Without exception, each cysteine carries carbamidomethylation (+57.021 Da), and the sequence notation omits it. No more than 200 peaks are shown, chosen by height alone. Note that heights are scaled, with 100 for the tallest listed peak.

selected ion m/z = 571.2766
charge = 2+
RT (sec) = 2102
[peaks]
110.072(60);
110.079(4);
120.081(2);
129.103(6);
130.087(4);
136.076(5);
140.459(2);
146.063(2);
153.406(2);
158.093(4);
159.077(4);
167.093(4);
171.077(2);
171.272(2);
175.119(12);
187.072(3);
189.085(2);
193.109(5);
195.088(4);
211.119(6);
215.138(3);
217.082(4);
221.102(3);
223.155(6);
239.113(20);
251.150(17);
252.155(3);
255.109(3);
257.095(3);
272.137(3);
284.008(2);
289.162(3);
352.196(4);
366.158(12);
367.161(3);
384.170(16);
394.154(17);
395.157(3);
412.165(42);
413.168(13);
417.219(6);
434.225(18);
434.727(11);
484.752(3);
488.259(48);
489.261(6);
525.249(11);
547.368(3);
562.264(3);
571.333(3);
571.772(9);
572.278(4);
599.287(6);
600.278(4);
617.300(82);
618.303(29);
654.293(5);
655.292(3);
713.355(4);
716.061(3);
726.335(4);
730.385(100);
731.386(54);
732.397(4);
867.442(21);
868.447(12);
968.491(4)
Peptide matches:
- (ac)-MTHLEAQNR	firm
Mods: acetylation on the N-terminus; Formula: C46H76N16O16S; Theoretical neutral mass: 1140.5346 Da; Intensity explained: 86%; Neutral mass: 1140.539 Da
Ion assignments: 175.12 y1 +R, 289.16 y2 +N, 417.22 y3 +Q, 488.26 y4 +A, 617.30 y5 +E, 730.39 y6 +L, 867.44 y7 +H, 434.23 y7²⁺, 968.49 y8 +T, 484.75 y8²⁺, 412.17 b3 +(ac)-MTH, 525.25 b4 +L, 654.29 b5 +E, 158.09 y1-NH3, 272.14 y2-NH3, 599.29 y5-H2O, 600.28 y5-NH3, 713.36 y6-NH3, 257.10 b2-H2O, 394.15 b3-H2O, 146.06 a1, 384.17 a3, 562.26 parent-H2O²⁺, 211.12 internal TH-CO, 221.10 internal TH-H2O, 223.16 internal HL-CO, 239.11 internal TH, 251.15 internal HL, 352.20 internal THL, 110.07 imm(H), 252.16 internal HL 13C, 395.16 b3-H2O 13C, 413.17 b3 13C, 434.73 y7²⁺ 13C, 489.26 y4 13C, 618.30 y5 13C, 655.29 b5 13C, 731.39 y6 13C, 868.45 y7 13C

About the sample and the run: Sample source (organism): Homo sapiens. Fragmentation method: HCD.